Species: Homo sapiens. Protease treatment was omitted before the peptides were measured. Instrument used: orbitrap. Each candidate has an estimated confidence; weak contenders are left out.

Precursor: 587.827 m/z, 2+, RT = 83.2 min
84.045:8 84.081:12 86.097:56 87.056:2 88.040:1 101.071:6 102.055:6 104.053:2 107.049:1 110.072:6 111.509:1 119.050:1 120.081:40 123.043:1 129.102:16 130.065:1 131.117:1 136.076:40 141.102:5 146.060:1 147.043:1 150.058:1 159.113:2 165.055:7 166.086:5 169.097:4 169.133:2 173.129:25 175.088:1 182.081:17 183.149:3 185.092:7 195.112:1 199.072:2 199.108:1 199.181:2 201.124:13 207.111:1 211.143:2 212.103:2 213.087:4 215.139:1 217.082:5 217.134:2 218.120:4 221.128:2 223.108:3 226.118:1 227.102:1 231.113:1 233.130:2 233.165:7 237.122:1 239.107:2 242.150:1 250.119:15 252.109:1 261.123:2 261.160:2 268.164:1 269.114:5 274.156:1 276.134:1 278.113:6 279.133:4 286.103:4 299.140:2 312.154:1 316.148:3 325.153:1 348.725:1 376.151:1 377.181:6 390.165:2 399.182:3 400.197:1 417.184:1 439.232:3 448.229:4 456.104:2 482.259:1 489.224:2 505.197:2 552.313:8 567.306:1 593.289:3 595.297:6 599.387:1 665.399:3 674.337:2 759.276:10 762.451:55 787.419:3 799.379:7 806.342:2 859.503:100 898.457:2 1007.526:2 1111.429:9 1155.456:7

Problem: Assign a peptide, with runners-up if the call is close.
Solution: {"SLDPPLLTRY": "99%"}

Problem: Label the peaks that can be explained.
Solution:
mz,ion
86.097,Imm-L/I
88.040,Imm-D
136.076,Imm-Y
173.129,a2
182.081,y1
183.149,int. PL-CO
185.092,int. DP-CO
195.112,int. PP
201.124,b2
211.143,int. PL
213.087,int. DP
215.139,int. LT
316.148,b3
439.232,y3
552.313,y4
665.399,y5
762.451,y6
859.503,y7